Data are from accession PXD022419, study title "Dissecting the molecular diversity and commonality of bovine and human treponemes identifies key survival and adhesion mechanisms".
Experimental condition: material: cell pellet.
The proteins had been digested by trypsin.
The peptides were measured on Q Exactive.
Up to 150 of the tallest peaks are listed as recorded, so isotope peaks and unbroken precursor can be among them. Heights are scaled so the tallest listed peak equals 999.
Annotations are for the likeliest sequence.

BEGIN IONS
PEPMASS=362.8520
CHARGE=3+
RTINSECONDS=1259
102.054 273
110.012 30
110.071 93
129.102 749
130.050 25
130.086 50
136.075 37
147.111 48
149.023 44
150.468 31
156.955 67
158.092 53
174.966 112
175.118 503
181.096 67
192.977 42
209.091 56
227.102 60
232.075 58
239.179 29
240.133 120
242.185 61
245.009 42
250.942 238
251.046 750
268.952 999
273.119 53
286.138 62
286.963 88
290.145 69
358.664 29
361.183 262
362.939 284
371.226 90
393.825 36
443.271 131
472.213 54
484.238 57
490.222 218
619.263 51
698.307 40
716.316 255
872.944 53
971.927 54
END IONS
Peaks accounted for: y(1) at 175.118, y(2) at 290.145, y(3) at 361.183, y(3)++ at 181.096, y(4) at 490.222, y(5) at 619.263, y(6) at 716.316, y(6)++ at 358.664, b(2) at 242.185, b(3) at 371.226, y(1)-NH3 at 158.092, y(2)-NH3 at 273.119, y(4)-H2O at 472.213, y(6)-H2O at 698.307, int KEPE at 484.238, immonium E at 102.054
Plausible peptides:
1. LKEPEEADR | 99%
PTMs: none
Formula: C45H75N13O18
Monoisotopic mass: 1085.5353 Da
Cleavages seen: 7 of 8
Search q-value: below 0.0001